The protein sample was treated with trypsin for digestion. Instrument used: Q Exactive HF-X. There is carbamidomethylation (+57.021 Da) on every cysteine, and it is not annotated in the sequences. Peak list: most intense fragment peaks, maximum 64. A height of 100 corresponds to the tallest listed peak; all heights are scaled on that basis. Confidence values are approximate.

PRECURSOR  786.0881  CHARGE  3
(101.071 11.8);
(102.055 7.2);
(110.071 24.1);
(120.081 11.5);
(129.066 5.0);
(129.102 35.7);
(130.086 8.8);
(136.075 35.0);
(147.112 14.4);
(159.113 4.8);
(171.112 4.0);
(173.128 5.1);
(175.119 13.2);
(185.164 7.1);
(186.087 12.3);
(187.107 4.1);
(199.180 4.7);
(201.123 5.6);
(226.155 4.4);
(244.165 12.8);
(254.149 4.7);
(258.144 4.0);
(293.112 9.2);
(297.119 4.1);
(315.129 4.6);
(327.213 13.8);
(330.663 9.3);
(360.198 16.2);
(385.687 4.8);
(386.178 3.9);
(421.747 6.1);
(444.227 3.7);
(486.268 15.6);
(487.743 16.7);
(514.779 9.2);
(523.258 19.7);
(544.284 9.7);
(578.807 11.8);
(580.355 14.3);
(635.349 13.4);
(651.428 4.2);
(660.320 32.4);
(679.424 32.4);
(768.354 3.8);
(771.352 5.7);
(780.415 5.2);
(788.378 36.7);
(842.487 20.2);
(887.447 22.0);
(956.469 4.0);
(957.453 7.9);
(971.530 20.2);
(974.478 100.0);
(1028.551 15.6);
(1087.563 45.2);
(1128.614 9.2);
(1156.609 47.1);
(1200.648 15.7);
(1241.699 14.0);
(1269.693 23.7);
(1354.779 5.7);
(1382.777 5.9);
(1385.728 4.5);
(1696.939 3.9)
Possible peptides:
  GLRPGVVYEGQLISVQHYGQR (prob. 0.99)
Molecular formula: C105H166N32O30 | Mass error: -1.0 ppm | Bonds covered: 16 of 20 | Precursor neutral mass: 2355.242 Da
Assignments:
101.071 Imm-Q
102.055 Imm-E
110.071 Imm-H
136.075 Imm-Y
159.113 SV-CO internal
171.112 b2
173.128 IS-CO internal
175.119 y1
186.087 GQ internal
187.107 SV internal
201.123 IS internal
254.149 PGV internal
293.112 YE internal
297.119 EGQ-H2O internal
315.129 EGQ internal
327.213 b3
330.663 y5 2+
360.198 y3
386.178 y6-NH3 2+
421.747 b8 2+
444.227 y7 2+
486.268 b9 2+
487.743 y8 2+
514.779 b10 2+
523.258 y4
544.284 y9 2+
578.807 b11 2+
580.355 b6
635.349 b12 2+
651.428 a7
660.320 y5
679.424 b7
771.352 y6-NH3
780.415 precursor-NH3 3+
788.378 y6
842.487 b8
887.447 y7
956.469 y8-H2O
957.453 y8-NH3
971.530 b9
974.478 y8
1028.551 b10
1087.563 y9
1128.614 a11
1156.609 b11
1200.648 y10
1241.699 a12
1269.693 b12
1354.779 a13
1382.777 b13
1385.728 y12
1696.939 b16